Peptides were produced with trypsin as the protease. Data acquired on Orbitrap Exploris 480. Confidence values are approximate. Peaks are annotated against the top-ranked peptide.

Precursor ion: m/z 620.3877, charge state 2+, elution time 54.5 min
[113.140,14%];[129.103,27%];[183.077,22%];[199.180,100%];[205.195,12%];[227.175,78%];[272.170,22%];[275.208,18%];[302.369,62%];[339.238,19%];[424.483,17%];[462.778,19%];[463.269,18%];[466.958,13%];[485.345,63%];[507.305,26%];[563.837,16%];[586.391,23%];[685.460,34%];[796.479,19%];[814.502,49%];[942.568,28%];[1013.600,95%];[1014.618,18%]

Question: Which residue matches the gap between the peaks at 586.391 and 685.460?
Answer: The step is 99.069; valine (V) has residue mass 99.068 and matches it.

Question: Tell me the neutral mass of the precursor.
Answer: 1238.761 Da [(m/z − 1.00728) × 2].

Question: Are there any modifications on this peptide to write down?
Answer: Negative.

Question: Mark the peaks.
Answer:
| m/z | ion |
|---|---|
| 129.103 | y1-H2O |
| 199.180 | a2 |
| 227.175 | b2 |
| 275.208 | y2 |
| 339.238 | internal-PLK |
| 462.778 | y8-H2O 2+ |
| 463.269 | y8-NH3 2+ |
| 485.345 | y4 |
| 507.305 | y9 2+ |
| 586.391 | y5 |
| 685.460 | y6 |
| 814.502 | y7 |
| 942.568 | y8 |
| 1013.600 | y9 |

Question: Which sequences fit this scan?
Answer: LLAQEVTPLKK [99%]

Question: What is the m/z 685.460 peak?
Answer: m/z 685.460, ion y6, the last 6 residues (VTPLKK), charge 1+.

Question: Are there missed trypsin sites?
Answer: 1 (after K10).

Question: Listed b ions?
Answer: b2.